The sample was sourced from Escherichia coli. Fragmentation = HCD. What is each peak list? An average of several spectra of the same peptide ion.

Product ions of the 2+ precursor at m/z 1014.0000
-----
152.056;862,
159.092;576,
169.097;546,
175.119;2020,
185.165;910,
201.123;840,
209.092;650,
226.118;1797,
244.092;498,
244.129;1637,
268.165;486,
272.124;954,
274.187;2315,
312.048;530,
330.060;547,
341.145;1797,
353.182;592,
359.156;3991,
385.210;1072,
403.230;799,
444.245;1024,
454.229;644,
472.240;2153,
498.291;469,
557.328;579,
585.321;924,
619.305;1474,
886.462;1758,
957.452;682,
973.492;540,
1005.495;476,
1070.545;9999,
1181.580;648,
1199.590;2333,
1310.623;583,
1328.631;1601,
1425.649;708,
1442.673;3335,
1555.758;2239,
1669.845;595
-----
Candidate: DKDILNEEPSPAVSEEVR
ID confidence: 99%
Calculated mass: 2025.9855 Da
Share of listed intensity explained: 86%
Stretches of unproven order: D1-K2, P11-V13, S14-E15
Fragment ions: 169.097 -> internal-PA | 175.119 -> y1 | 226.118 -> b2-H2O | 244.092 -> internal-NE | 244.129 -> b2 | 268.165 -> internal-PAV | 274.187 -> y2 | 341.145 -> b3-H2O | 353.182 -> internal-PSPA | 359.156 -> b3 | 403.230 -> y3 | 444.245 -> a4 | 454.229 -> b4-H2O | 472.240 -> b4 | 557.328 -> a5 | 585.321 -> b5 | 619.305 -> y5 | 886.462 -> y8 | 957.452 -> b8 | 973.492 -> y9 | 1005.495 -> parent-NH3^2 | 1070.545 -> y10 | 1181.580 -> y11-H2O | 1199.590 -> y11 | 1310.623 -> y12-H2O | 1328.631 -> y12 | 1425.649 -> y13-NH3 | 1442.673 -> y13 | 1555.758 -> y14